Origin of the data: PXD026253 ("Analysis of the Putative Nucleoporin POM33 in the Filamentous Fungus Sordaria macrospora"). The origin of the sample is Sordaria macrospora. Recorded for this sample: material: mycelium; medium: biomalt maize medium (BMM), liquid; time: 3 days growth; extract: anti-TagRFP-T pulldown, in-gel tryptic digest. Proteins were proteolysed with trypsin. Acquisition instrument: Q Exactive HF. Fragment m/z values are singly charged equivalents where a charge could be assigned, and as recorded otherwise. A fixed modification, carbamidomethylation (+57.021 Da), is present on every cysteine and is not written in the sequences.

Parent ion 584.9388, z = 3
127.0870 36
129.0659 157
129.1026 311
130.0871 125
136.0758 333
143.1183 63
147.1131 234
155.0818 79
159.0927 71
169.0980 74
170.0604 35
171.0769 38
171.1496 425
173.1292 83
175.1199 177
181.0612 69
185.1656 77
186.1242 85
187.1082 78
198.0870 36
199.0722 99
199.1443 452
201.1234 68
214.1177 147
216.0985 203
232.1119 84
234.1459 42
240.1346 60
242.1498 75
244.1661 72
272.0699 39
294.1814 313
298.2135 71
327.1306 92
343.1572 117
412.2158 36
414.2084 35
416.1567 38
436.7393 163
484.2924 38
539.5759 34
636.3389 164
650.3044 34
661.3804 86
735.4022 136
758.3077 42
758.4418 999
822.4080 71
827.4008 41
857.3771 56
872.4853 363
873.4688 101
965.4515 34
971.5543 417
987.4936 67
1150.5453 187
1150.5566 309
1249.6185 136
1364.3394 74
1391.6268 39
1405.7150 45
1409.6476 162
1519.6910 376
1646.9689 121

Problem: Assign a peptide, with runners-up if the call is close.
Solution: TNQCVYDHVNEVFK
Probability correct: 0.99

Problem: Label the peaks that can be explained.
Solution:
129.1026 y1-H2O
130.0871 y1-NH3
136.0758 Imm-Y
147.1131 y1
198.0870 b2-H2O
199.0722 b2-NH3
216.0985 b2
294.1814 y2
327.1306 b3-NH3
416.1567 internal YDH
436.7393 y7 2+
636.3389 y5
735.4022 y6
987.4936 y8
1150.5566 y9
1249.6185 y10
1391.6268 y11-H2O
1409.6476 y11
1519.6910 y12-H2O

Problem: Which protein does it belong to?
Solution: Peptidase M20 dimerisation domain-containing protein (SMACR_06937, A0A8S8ZS56), residues 409 to 422.

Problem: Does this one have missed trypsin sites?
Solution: No.